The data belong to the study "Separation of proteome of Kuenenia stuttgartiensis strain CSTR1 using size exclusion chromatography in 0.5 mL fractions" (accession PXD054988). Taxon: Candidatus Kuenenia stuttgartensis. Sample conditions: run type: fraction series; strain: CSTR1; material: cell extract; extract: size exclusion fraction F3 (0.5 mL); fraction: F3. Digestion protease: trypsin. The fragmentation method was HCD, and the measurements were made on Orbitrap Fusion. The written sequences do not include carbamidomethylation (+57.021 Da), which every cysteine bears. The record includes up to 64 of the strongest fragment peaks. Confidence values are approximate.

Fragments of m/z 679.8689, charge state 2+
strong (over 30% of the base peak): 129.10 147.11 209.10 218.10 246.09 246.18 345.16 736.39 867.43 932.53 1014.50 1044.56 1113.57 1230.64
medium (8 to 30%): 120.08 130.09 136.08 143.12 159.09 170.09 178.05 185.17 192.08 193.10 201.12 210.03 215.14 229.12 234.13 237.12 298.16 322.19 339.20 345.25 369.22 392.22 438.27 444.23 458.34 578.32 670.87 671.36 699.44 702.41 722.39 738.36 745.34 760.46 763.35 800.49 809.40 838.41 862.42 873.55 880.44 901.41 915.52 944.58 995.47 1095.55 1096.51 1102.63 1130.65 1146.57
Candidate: KWENVEDIVVK
Probability correct: 0.99
Mods: none
Formula: C62H99N15O19
Mass error: -0.7 ppm
Precursor neutral mass: 1357.723 Da
Residues whose order the peaks leave open: N4-V5, E6-D7
Assignments: 1014.50 -> b8 | 129.10 -> y1-H2O | 1113.57 -> b9 | 147.11 -> y1 | 1044.56 -> y9 | 1230.64 -> y10 | 246.18 -> y2 | 901.41 -> b7 | 1095.55 -> b9-H2O | 130.09 -> y1-NH3 | 670.87 -> parent-H2O(2+) | 915.52 -> y8 | 159.09 -> imm. W | 298.16 -> b2-NH3 | 458.34 -> y4 | 671.36 -> parent-NH3(2+) | 444.23 -> b3 | 702.41 -> y6 | 345.25 -> y3